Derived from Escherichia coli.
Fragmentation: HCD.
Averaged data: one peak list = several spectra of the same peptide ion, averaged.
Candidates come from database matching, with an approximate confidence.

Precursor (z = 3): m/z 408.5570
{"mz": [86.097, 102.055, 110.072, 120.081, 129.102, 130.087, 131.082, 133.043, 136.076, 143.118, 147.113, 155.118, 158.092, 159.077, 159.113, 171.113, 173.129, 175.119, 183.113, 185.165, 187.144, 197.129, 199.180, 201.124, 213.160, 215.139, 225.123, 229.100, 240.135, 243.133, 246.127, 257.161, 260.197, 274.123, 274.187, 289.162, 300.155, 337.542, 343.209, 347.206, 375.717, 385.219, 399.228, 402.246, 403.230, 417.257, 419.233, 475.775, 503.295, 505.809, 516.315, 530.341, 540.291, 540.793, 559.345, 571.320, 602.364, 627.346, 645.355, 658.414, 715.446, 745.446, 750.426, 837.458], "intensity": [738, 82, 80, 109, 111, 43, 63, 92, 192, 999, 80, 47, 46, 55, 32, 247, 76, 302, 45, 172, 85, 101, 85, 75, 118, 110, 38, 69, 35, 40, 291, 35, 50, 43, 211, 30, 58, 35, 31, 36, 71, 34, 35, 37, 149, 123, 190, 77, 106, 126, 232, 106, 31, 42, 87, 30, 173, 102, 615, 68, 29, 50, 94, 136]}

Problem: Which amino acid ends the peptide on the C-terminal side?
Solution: R (arginine).

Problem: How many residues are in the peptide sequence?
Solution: Residue count: 10.

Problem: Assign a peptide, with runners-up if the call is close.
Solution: C[Carbamidomethyl]LLSGYINKR
Est. probability: 99%
Alternatives: none in contention

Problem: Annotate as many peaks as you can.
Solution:
ion	m/z
y1 +R	175.119
y3 +NK	417.257
y4 +I	530.341
y5^2 +Y	347.206
y6 +G	750.426
y6^2	375.717
y7 +S	837.458
y7^2	419.233
y8^2 +L	475.775
b2 +C[Carbamidomethyl]L	274.123
y1-NH3	158.092
y4-NH3^2	257.161
a1	133.043
a2	246.127
Imm-L/I	86.097
Imm-Y	136.076

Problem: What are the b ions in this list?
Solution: b2.

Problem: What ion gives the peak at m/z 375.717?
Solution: That peak, m/z 375.717, is y6^2: the last 6 residues (GYINKR), charge 2+.